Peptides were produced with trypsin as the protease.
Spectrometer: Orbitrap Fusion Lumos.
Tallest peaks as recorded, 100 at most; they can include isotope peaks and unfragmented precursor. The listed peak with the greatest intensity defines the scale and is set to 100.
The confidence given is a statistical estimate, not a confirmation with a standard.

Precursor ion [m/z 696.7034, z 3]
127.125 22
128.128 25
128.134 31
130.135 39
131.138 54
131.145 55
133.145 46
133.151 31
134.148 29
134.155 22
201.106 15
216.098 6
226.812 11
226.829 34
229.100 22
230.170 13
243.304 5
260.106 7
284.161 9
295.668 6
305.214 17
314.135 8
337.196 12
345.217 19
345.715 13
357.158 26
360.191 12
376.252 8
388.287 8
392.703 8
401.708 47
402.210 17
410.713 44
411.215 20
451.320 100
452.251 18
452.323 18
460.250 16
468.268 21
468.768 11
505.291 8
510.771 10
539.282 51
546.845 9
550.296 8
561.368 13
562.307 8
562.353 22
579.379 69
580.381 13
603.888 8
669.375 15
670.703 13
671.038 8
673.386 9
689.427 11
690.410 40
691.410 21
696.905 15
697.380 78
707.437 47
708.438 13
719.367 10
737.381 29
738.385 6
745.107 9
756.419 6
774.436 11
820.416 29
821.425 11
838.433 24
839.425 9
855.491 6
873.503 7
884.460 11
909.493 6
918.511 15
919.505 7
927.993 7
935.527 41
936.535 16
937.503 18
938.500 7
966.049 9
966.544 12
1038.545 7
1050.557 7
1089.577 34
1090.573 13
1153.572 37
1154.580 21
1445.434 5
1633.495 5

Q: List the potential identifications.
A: (+304.21)-M(+15.99)SPTTVTDPMQQK(+304.21)
Confidence: very strong, 99%
Alternatives: -

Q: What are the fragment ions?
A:
| m/z | ion |
|---|---|
| 127.125 | reporter ion |
| 128.128 | reporter ion |
| 128.134 | reporter ion |
| 130.135 | reporter ion |
| 131.138 | reporter ion |
| 131.145 | reporter ion |
| 133.145 | reporter ion |
| 133.151 | reporter ion |
| 134.148 | reporter ion |
| 134.155 | reporter ion |
| 201.106 | int. PM-CO |
| 229.100 | int. PM |
| 260.106 | int. MQ |
| 305.214 | intact tag |
| 314.135 | int. TDP |
| 357.158 | int. PMQ |
| 451.320 | y1 |
| 452.251 | b1 |
| 452.323 | y1 13C |
| 468.268 | y5^2 |
| 468.768 | y5^2 13C |
| 539.282 | b2 |
| 561.368 | y2-H2O |
| 562.353 | y2-NH3 |
| 579.379 | y2 |
| 580.381 | y2 13C |
| 673.386 | b4-CH4SO |
| 689.427 | y3-H2O |
| 690.410 | y3-NH3 |
| 691.410 | y3-NH3 13C |
| 707.437 | y3 |
| 708.438 | y3 13C |
| 719.367 | b4-H2O |
| 737.381 | b4 |
| 738.385 | b4 13C |
| 774.436 | b5-CH4SO |
| 820.416 | b5-H2O |
| 821.425 | b5-H2O 13C |
| 838.433 | b5 |
| 873.503 | b6-CH4SO |
| 918.511 | y5-NH3 |
| 935.527 | y5 |
| 936.535 | y5 13C |
| 937.503 | b6 |
| 938.500 | b6 13C |
| 1038.545 | b7 |
| 1050.557 | y6 |
| 1089.577 | b8-CH4SO |
| 1090.573 | b8-CH4SO 13C |
| 1153.572 | b8 |
| 1154.580 | b8 13C |

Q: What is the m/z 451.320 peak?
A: The ion observed at m/z 451.320 is y1. It represents the last residue (K), charge 1+.

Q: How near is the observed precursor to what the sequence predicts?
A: Expected m/z 696.7035; deviation -0.2 ppm.

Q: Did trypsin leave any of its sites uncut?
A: The peptide contains none.